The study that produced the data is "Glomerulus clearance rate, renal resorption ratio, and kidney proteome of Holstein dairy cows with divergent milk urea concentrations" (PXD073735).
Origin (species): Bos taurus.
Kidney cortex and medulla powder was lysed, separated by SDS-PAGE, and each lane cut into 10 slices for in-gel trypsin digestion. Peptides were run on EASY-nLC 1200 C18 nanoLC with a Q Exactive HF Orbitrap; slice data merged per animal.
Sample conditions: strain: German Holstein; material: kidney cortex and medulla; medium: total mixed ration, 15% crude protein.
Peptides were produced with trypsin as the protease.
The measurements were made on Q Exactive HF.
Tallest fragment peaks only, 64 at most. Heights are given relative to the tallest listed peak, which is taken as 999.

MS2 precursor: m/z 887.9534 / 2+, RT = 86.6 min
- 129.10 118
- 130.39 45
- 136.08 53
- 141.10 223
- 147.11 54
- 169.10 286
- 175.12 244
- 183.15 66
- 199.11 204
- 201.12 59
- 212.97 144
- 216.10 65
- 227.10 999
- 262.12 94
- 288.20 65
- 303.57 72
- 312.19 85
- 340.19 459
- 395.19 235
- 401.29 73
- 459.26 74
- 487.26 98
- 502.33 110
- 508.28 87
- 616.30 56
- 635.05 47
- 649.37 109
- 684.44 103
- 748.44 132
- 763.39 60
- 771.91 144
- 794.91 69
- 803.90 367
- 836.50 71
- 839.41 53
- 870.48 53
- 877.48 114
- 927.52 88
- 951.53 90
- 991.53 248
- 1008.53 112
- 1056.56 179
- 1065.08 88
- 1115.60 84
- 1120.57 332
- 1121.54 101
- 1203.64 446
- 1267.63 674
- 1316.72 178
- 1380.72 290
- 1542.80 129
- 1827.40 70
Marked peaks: y1 175.12, y2 288.20, y3 401.29, y4 502.33, y5 649.37, y6 748.44, y7 877.48, y8 991.53, y9 1120.57, y10 1267.63, y11 1380.72, y13++ 803.90, y14++ 839.41, b2 169.10, b4 395.19, b5 508.28, y6-CH4SO 684.44, y8-CH4SO 927.52, y8-H2O++ 487.26, y10-CH4SO 1203.64, y11-CH4SO 1316.72, y13-CH4SO++ 771.91, y13-H2O++ 794.91, a2 141.10, int PE-CO 199.11, int PE 227.10, int PEI 340.19, int PEIFE 616.30
Ranking:
1. PAPEIFENEVM(ox)TLLR: 0.99
Mods: oxidation on M11
Calculated monoisotopic mass: 1773.8971 Da
Precursor mass error: -2.7 ppm
Bonds covered: 13 of 14
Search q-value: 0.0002
Organism: Bos taurus